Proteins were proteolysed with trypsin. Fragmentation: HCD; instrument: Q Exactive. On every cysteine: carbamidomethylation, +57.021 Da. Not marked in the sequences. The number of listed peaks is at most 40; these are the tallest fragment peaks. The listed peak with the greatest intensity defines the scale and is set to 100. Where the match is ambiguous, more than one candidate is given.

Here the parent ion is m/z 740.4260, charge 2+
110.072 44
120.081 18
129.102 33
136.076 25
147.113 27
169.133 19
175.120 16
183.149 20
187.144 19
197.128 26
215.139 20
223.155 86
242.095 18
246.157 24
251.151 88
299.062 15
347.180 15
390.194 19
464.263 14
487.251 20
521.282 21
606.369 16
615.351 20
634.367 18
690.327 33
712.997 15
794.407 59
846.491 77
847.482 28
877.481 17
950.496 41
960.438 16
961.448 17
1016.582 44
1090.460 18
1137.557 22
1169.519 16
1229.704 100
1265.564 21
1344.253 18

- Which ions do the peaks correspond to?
  y11 (1229.704), b2 (251.151), a2 (223.155), y7 (846.491), imm H (110.072), y9 (1016.582), int. PV (197.128), y2 (246.157), b5 (521.282), y11(2+) (615.351), int. PV-CO (169.133), imm F (120.081), b6 (634.367), a6 (606.369), y1 (175.120), b3-H2O (347.180), b4 (464.263)

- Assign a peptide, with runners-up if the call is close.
  1. HINVGIPVKFEAR | near certain

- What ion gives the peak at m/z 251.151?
  That's b2 at m/z 251.151, in other words the first 2 residues (HI), charge 1+.

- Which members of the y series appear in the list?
  y1, y2, y7, y9 and y11.